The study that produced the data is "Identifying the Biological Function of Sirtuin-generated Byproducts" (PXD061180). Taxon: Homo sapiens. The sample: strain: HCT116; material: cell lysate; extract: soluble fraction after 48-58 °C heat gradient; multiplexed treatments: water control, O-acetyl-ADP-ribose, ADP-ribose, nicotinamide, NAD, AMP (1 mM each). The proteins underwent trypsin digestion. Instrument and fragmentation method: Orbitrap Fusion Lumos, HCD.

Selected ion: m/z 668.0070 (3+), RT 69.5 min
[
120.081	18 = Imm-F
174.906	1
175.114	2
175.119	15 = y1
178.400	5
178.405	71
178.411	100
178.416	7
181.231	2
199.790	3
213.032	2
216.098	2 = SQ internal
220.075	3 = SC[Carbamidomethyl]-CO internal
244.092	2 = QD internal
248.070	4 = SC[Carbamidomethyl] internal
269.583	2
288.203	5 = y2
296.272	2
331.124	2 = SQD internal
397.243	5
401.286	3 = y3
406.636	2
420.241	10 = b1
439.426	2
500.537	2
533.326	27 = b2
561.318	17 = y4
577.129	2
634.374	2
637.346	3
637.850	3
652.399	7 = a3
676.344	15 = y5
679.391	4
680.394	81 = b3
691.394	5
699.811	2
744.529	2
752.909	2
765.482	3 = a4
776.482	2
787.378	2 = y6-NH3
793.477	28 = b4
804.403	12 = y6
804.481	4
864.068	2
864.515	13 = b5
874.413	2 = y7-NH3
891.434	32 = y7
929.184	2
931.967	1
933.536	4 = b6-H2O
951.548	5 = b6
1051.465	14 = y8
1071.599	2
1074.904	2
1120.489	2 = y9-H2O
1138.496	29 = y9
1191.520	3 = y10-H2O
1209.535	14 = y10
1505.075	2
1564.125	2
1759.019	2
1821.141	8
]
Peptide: [TMTpro]-DLFLASC[Carbamidomethyl]SQDC[Carbamidomethyl]LIR (confidence 0.99)
Modified residues: a TMTpro tag on the N-terminus, carbamidomethylation on C7 and carbamidomethylation on C11
Elemental formula: C79[13C]7H141N21[15N]2O27S2
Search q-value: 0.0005
Taxon: Homo sapiens
Measured neutral mass: 2000.999 Da
Residues the ladder does not order: none